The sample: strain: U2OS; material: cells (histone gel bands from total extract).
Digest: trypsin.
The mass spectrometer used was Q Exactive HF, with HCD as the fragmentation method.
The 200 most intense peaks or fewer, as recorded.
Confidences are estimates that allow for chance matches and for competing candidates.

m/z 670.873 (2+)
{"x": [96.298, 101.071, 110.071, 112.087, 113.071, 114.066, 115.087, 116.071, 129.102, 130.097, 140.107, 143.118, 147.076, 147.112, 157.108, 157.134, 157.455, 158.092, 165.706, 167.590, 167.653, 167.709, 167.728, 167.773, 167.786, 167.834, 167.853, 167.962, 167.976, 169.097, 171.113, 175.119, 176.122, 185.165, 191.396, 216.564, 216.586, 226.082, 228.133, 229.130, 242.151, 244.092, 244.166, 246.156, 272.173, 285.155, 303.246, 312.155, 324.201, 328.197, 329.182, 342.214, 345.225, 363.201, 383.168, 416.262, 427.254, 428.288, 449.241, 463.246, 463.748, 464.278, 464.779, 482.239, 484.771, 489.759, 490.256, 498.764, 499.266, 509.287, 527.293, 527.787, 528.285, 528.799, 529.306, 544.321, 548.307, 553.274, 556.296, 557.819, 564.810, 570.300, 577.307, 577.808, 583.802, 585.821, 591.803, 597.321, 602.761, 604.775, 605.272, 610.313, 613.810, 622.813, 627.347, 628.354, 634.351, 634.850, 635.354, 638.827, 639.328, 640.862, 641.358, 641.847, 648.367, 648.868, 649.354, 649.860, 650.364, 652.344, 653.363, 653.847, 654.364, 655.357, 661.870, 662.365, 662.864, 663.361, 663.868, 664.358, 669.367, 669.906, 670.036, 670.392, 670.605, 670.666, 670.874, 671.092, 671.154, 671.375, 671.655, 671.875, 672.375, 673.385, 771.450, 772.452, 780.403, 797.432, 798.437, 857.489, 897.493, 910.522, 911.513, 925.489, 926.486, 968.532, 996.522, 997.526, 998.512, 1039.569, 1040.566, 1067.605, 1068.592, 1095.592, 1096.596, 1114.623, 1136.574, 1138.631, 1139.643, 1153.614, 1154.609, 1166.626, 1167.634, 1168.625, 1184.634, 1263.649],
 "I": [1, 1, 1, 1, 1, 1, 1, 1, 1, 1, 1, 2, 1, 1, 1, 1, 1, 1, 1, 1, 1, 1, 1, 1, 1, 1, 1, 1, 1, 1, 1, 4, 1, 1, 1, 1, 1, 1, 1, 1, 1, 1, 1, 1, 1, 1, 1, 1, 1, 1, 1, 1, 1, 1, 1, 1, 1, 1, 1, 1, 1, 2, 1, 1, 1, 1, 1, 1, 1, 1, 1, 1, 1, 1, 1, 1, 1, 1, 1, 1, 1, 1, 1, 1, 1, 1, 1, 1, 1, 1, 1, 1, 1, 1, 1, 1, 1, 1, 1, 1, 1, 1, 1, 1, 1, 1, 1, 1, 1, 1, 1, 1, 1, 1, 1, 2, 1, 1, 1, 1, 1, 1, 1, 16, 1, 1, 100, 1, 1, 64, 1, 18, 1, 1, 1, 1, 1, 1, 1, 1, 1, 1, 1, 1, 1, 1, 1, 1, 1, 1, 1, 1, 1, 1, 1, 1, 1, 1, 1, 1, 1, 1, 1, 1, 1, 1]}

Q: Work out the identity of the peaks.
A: 175.12 (y1), 246.16 (y2), 345.23 (y3), 416.26 (y4), 544.32 (y5), 771.45 (y7), 464.28 (y8^2), 528.80 (y9^2), 585.82 (y10^2), 171.11 (b2), 285.16 (b3), 570.30 (b5), 797.43 (b7), 925.49 (b8), 463.25 (b8^2), 996.52 (b9), 498.76 (b9^2), 1095.59 (b10), 1166.63 (b11), 157.11 (y1-H2O), 158.09 (y1-NH3), 229.13 (y2-NH3), 328.20 (y3-NH3), 527.29 (y5-NH3), 655.36 (y6-NH3), 910.52 (y8-NH3), 1039.57 (y9-NH3), 1153.61 (y10-NH3), 577.31 (y10-NH3^2), 553.27 (b5-NH3), 652.34 (b6-NH3), 780.40 (b7-NH3), 489.76 (b9-H2O^2), 490.26 (b9-NH3^2), 143.12 (a2), 897.49 (a8), 968.53 (a9), 1138.63 (a11), 661.87 (prec-H2O^2), 662.37 (prec-NH3^2), 670.87 (prec^2), 226.08 (internal-NE-H2O), 228.13 (internal-VQ), 242.15 (internal-AVA), 244.09 (internal-NE), 499.27 (internal-VNER), 101.07 (Imm-Q), 112.09 (Imm-R-NH3), 176.12 (y1 iso1), 463.75 (b8^2 iso1), 464.78 (y8^2 iso1), 577.81 (y10-NH3^2 iso1), 662.86 (prec-NH3^2 iso1), 663.36 (prec-NH3^2 iso2), 663.87 (prec-NH3^2 iso3), 671.38 (prec^2 iso1), 671.88 (prec^2 iso2), 672.38 (prec^2 iso3), 772.45 (y7 iso1), 798.44 (b7 iso1), 926.49 (b8 iso1), 997.53 (b9 iso1), 1040.57 (y9-NH3 iso1), 1096.60 (b10 iso1), 1139.64 (a11 iso1), 1154.61 (y10-NH3 iso1), 1167.63 (b11 iso1)

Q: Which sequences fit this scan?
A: AVNERVQQAVAR
Match confidence: near certain, 99%

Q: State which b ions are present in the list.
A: b2, b3, b5, b7, b8, b9, b10 and b11.

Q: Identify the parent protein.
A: Pyridoxal phosphate homeostasis protein (PLPBP, O94903), residues 19 to 30.

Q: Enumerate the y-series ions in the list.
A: y1, y2, y3, y4, y5, y7, y8, y9 and y10.

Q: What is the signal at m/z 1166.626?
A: Ion: b11. m/z: 1166.626. Corresponds to the first 11 residues (AVNERVQQAVA), charge 1+.